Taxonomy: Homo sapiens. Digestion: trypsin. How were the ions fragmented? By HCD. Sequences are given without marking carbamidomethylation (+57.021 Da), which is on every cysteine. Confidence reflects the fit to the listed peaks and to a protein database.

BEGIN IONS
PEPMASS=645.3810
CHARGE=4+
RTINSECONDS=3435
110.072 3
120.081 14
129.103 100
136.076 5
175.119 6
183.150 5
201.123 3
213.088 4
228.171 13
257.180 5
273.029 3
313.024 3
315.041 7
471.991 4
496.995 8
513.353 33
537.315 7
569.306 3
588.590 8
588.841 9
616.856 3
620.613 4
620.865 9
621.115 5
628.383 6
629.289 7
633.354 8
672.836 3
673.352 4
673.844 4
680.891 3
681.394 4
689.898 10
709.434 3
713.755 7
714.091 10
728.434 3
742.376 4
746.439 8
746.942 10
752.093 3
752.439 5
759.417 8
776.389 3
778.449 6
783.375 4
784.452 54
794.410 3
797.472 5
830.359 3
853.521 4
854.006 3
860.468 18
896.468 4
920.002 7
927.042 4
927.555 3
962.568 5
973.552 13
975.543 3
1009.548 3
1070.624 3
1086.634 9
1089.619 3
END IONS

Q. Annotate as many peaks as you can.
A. 175.119 -> y1 +R, 513.353 -> y4 +PIK, 257.180 -> y4²⁺, 628.383 -> y5 +D, 759.417 -> y6 +M, 860.468 -> y7 +T, 973.552 -> y8 +L, 1086.634 -> y9 +L, 728.434 -> y12²⁺ +LQK, 853.521 -> y14²⁺ +HL, 927.042 -> y15²⁺ +F, 962.568 -> y16²⁺ +A, 713.755 -> y18³⁺ +SK, 752.093 -> y19³⁺ +D, 784.452 -> y20³⁺ +P, 588.590 -> y20⁴⁺, 620.613 -> y21⁴⁺ +K, 228.171 -> b2 +VK, 746.942 -> b13²⁺, 213.088 -> internal-PD, 110.072 -> immonium H, 120.081 -> immonium F, 588.841 -> y20⁴⁺ 13C, 620.865 -> y21⁴⁺ 13C, 621.115 -> y21⁴⁺ 13C2, 714.091 -> y18³⁺ 13C

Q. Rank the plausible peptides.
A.
- VKPDSKAFHLLQKLLTMDPIKR: high